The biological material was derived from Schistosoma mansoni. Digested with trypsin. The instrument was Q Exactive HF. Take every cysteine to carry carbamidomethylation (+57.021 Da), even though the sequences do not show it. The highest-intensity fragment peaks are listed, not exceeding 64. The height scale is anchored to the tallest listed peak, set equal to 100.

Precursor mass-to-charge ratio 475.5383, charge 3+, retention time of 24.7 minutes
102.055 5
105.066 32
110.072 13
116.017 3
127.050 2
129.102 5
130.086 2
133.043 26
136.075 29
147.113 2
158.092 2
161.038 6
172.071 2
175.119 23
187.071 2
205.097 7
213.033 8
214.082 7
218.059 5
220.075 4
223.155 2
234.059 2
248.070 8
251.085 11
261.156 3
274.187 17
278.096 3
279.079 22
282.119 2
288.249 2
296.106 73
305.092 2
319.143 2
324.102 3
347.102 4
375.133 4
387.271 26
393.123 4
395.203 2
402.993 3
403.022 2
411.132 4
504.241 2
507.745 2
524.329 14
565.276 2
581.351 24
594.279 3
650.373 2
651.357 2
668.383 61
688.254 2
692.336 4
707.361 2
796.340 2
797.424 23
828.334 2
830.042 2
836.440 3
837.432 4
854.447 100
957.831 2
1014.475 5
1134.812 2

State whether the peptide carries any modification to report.
The answer is no.

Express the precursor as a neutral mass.
1423.593 Da, the result of (m/z minus 1.00728) times 3.

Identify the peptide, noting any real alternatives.
1) CYSCGESGHIVR, very high

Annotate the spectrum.
y1+ = 175.119, y2+ = 274.187, y3+ = 387.271, y4+ = 524.329, y5+ = 581.351, y6+ = 668.383, y7+ = 797.424, y8+ = 854.447, y9+ = 1014.475, y9++ = 507.745, b2+ = 324.102, b3+ = 411.132, y1-NH3+ = 158.092, y6-H2O+ = 650.373, y6-NH3+ = 651.357, y8-H2O+ = 836.440, b3-H2O+ = 393.123, a1+ = 133.043, a2+ = 296.106, internal GE = 187.071, internal CG = 218.059, internal SC-CO = 220.075, internal SC = 248.070, internal SGH = 282.119, internal SCG = 305.092, internal CGE = 347.102, internal SGHI = 395.203, imm. E = 102.055, imm. H = 110.072, imm. Y = 136.075

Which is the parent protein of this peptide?
Putative cellular nucleic acid binding protein (A0A3Q0KTT1), residues 116 to 127.